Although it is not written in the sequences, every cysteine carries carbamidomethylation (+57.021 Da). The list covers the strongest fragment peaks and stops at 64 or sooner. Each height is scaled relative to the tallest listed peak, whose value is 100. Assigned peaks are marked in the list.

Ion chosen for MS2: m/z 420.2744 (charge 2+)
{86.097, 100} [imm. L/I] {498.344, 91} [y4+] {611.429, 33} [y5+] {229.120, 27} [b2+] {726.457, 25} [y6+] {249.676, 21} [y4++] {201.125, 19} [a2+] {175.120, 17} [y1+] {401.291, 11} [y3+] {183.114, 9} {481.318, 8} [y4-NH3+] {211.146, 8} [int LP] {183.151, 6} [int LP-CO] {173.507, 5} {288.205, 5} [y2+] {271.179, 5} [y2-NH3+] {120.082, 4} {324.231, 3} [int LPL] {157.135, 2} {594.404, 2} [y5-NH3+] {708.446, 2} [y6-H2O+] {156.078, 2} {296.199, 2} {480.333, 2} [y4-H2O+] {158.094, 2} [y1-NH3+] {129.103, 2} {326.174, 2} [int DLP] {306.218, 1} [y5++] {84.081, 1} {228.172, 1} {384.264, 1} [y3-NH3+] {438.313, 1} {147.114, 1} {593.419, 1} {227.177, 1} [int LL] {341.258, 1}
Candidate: LDLPLLR (confident, 99%)
Mods: none; Precursor mass error: +7.9 ppm; Matched intensity: 92%; Bonds covered: 6 of 6; From protein: 3,4-dihydroxy-2-butanone 4-phosphate synthase (RIB3, Q99258); Protein positions: 67-73; Order not fixed by the main ion series: none

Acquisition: Taxonomy: Saccharomyces cerevisiae. The sample: method: nano C18 LC, Orbitrap Fusion DDA, label-free. Digest: trypsin. Fragmented by HCD.